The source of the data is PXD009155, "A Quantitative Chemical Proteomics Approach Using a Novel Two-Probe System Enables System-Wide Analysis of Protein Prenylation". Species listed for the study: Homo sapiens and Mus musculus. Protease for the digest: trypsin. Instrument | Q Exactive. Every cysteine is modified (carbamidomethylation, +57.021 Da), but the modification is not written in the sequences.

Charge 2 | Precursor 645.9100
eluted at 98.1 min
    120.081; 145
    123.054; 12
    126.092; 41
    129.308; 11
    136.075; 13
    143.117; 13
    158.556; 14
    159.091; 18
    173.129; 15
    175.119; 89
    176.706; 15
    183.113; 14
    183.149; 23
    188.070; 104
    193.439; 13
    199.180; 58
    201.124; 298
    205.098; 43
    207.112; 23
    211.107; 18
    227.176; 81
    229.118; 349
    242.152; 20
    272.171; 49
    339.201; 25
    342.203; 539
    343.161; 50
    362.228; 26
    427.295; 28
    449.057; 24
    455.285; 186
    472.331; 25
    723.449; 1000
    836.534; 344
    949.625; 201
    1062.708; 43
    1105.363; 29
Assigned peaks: {"175.119": "y1", "272.171": "y2", "723.449": "y6", "362.228": "y6++", "836.534": "y7", "949.625": "y8", "1062.708": "y9", "229.118": "b2", "342.203": "b3", "455.285": "b4", "211.107": "b2-H2O", "201.124": "a2", "199.180": "internal-IL-CO", "227.176": "internal-IL", "339.201": "internal-PLQ"}
Possible peptides:
  DILLLPLQLPR	very high
Modifications: none
Cleavages seen: 6 of 10
Source protein: Ras and Rab interactor 1 (RIN1, Q13671)
Residues: 153-163
Species: Homo sapiens
Measured neutral mass: 1289.805 Da